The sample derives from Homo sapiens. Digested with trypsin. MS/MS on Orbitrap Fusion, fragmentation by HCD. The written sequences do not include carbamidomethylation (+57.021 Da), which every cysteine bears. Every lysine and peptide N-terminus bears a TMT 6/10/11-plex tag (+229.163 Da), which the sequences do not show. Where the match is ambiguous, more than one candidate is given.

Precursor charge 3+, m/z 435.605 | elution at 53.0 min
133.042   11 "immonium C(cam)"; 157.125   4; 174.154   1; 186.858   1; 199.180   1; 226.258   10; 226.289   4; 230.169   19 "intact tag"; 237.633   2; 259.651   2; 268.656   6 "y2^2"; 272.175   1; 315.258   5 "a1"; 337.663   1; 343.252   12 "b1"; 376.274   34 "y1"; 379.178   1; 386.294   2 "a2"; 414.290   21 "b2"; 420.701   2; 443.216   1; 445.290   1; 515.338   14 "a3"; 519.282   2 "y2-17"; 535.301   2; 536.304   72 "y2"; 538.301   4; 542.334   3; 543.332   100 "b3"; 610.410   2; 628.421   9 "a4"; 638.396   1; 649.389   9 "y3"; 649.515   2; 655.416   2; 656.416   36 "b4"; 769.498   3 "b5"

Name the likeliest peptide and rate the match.
IAELLCK - confident, 98%

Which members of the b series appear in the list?
b1, b2, b3, b4 and b5.

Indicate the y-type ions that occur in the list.
y1, y2 and y3.

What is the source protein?
RANBP2-like and GRIP domain-containing protein 1 (RGPD1, P0DJD0), residues 91 to 97; it is shared, with other genes numbering 13.